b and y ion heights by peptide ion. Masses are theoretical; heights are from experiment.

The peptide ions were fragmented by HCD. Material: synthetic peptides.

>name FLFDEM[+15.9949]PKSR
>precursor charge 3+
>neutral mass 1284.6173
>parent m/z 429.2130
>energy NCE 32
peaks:
175.119 7 (y1)
244.153 6 (y4^2)
261.160 15 (b2)
262.151 11 (y2)
317.671 11 (y5^2)
382.192 18 (y6^2)
390.246 5 (y3)
439.705 30 (y7^2)
487.299 100 (y4)
513.240 53 (y8^2)
569.782 7 (y9^2)
634.334 12 (y5)
763.377 13 (y6)
878.404 17 (y7)
1025.472 2 (y8)

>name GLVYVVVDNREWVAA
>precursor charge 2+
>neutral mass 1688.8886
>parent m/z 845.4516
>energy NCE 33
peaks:
161.092 9 (y2)
171.113 29 (b2)
270.181 73 (b3)
433.245 35 (b4)
532.313 31 (b5)
631.381 13 (b6)
731.383 5 (y6)
845.426 100 (y7)
960.453 55 (y8)
1059.522 60 (y9)
1158.590 60 (y10)
1244.663 13 (b11)
1257.659 26 (y11)
1420.722 13 (y12)
1430.743 8 (b12)

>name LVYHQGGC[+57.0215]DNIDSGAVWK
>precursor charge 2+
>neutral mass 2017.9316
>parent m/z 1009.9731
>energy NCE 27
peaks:
147.113 22 (y1)
213.160 16 (b2)
333.192 100 (y2)
432.261 25 (y3)
503.298 6 (y4)
513.282 44 (b4)
560.319 16 (y5)
641.341 55 (b5)
647.351 60 (y6)
698.362 13 (b6)
753.836 6 (y14^2)
755.383 12 (b7)
762.378 28 (y7)
794.346 22 (b15^2)
822.365 88 (y15^2)
875.462 11 (y8)
903.897 84 (y16^2)
915.414 9 (b8)
953.431 8 (y17^2)
989.505 27 (y9)
1030.441 18 (b9)
1104.532 10 (y10)
1144.484 13 (b10)
1257.568 20 (b11)
1264.563 5 (y11)
1321.584 10 (y12)
1372.595 32 (b12)
1378.606 75 (y13)
1459.627 10 (b13)
1506.664 27 (y14)
1587.686 23 (b15)
1643.723 12 (y15)
1686.754 42 (b16)

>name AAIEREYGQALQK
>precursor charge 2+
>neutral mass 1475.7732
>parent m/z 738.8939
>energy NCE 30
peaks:
143.081 5 (b2)
147.113 42 (y1)
256.166 3 (b3)
275.171 36 (y2)
388.255 23 (y3)
459.293 21 (y4)
509.751 36 (b9^2)
541.309 3 (b5)
545.270 43 (b10^2)
546.793 10 (y9^2)
601.812 2 (b11^2)
644.373 8 (y6)
667.857 9 (y11^2)
670.352 12 (b6)
703.375 2 (y12^2)
807.436 9 (y7)
833.415 19 (b7)
890.437 13 (b8)
936.479 6 (y8)
1018.495 36 (b9)
1089.532 81 (b10)
1092.580 2 (y9)
1202.616 100 (b11)
1221.622 2 (y10)
1330.675 33 (b12)

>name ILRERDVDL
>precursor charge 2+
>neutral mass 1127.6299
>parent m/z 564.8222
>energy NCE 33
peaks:
132.102 2 (y1)
227.175 2 (b2)
247.129 4 (y2)
334.714 2 (b5^2)
383.277 1 (b3)
392.227 32 (b6^2)
441.761 3 (b7^2)
451.738 2 (y7^2)
499.275 49 (b8^2)
508.280 100 (y8^2)
512.319 2 (b4)
617.325 3 (y5)
746.368 3 (y6)

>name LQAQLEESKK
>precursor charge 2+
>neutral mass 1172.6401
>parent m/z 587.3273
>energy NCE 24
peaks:
147.113 7 (y1)
242.150 59 (b2)
313.187 11 (b3)
362.240 5 (y3)
441.246 8 (b4)
466.756 11 (y8^2)
491.282 6 (y4)
530.785 21 (y9^2)
554.330 4 (b5)
620.325 10 (y5)
683.372 2 (b6)
733.409 14 (y6)
812.415 1 (b7)
861.468 16 (y7)
899.447 3 (b8)
932.505 100 (y8)
1027.542 4 (b9)
1060.563 1 (y9)